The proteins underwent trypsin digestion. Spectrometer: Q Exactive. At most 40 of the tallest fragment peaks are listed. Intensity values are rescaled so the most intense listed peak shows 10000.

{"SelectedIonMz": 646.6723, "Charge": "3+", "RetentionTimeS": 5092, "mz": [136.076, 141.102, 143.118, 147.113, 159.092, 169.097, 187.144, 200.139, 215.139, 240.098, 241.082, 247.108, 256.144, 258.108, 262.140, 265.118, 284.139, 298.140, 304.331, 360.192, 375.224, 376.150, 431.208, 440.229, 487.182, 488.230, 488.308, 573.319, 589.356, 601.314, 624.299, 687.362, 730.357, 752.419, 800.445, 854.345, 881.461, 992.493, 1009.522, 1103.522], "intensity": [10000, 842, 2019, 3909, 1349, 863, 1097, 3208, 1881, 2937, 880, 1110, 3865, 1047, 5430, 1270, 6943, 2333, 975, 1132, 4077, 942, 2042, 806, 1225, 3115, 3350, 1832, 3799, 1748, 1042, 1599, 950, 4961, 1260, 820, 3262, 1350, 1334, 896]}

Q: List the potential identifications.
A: AKPWFGIEQEYTLLDK (prob. 99%)

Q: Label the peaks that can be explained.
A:
147.113: y1 +K
262.140: y2 +D
375.224: y3 +L
488.308: y4 +L
589.356: y5 +T
752.419: y6 +Y
881.461: y7 +E
1009.522: y8 +Q
200.139: b2 +AK
687.362: b6
800.445: b7 +I
992.493: y8-NH3
187.144: internal TL-CO
215.139: internal TL
240.098: internal EQ-H2O
247.108: internal YT-H2O
256.144: internal PW-CO
258.108: internal EQ
265.118: internal YT
284.139: internal PW
431.208: internal PWF
488.230: internal PWFG
601.314: internal PWFGI
730.357: internal PWFGIE
136.076: imm(Y)
159.092: imm(W)